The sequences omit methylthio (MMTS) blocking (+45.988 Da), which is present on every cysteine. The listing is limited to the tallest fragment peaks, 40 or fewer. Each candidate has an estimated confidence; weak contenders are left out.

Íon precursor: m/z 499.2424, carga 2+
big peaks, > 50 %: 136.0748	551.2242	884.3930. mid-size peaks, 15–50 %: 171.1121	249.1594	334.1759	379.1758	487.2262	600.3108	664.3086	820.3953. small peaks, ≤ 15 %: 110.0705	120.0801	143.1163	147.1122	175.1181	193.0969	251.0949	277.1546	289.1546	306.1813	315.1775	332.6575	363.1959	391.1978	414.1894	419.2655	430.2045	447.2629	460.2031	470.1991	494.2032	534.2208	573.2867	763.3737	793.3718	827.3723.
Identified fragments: {"175.12": "y1", "379.18": "y3", "494.20": "y4", "551.22": "y5", "664.31": "y6", "332.66": "y6^2", "827.37": "y7", "414.19": "y7^2", "884.39": "y8", "171.11": "b2", "334.18": "b3", "447.26": "b4", "315.18": "y3-CH4SO", "430.20": "y4-CH4SO", "487.23": "y5-CH4SO", "600.31": "y6-CH4SO", "763.37": "y7-CH4SO", "820.40": "y8-CH4SO", "143.12": "a2", "306.18": "a3", "419.27": "a4", "249.16": "internal YI-CO", "277.15": "internal YI", "391.20": "internal GYIG", "136.07": "immonium Y"}
Match: IGYIGDGM(+15.99)R, 0.99
Theoretical neutral mass: 996.4699 Da
Share of listed intensity explained: 95%
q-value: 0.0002
Source protein: EGF-like domain-containing protein (HPBE_LOCUS13416, A0A183FXV5)
Residues: 459-467
Species: Heligmosomoides polygyrus
Order not shown by the fragments: G7-M8

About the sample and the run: Sampled organism(s): Heligmosomoides polygyrus bakeri. The study compares the excretory-secretory proteins of Heligmosomoides polygyrus bakeri fourth-stage larvae, males and females, that developed in mice with dextran sulphate sodium-induced colitis or in untreated control mice. Larvae were collected six days after infection, cultured by sex, and their secreted proteins identified by LC-MS/MS. The sample: material: excretory-secretory products; time: L4 stage (6 days post infection). Protein digestion was performed with trypsin. These spectra were measured on LTQ Orbitrap Elite.